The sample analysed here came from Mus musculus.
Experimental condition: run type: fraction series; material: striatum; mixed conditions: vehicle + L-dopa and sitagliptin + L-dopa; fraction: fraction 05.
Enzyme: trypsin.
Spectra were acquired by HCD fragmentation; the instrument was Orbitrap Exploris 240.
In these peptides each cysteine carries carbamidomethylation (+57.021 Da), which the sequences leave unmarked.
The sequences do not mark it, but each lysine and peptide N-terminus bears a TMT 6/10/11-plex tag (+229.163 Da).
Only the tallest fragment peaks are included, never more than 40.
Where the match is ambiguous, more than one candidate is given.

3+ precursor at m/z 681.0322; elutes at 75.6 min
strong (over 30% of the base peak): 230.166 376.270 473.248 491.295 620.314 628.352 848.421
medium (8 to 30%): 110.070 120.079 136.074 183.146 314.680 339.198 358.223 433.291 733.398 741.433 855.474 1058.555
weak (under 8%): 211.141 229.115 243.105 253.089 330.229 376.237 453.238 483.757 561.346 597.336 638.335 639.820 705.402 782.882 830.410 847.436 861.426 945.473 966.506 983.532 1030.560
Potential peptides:
1. QN(deam)FIDPLQNLHDK: 99%
Modified residues: deamidation on N2
Theoretical neutral mass: 2040.1046 Da
Precursor mass error: -14.6 ppm
Share of listed intensity explained: 91%
Backbone bonds with an ion: 12 of 12
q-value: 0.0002
Source protein: Endophilin-A1 (Sh3gl2, Q62420)
Residues: 137-149
Taxon: Mus musculus
Order not shown by the fragments: none
Matched peaks: 110.070 (imm. H), 120.079 (imm. F), 183.146 (internal PL-28), 211.141 (internal PL), 229.115 (internal ID), 230.166 (intact tag), 243.105 (internal QN), 253.089 (internal HD), 314.680 (y(3)^2), 330.229 (a(1)), 339.198 (internal PLQ), 358.223 (b(1)), 376.270 (y(1)), 453.238 (internal PLQN), 473.248 (b(2)), 483.757 (y(6)-17^2), 491.295 (y(2)), 597.336 (y(8)^2), 620.314 (b(3)), 628.352 (y(3)), 705.402 (a(4)), 733.398 (b(4)), 741.433 (y(4)), 830.410 (b(5)-18), 848.421 (b(5)), 855.474 (y(5)), 945.473 (b(6)), 966.506 (y(6)-17), 983.532 (y(6)), 1030.560 (a(7)), 1058.555 (b(7))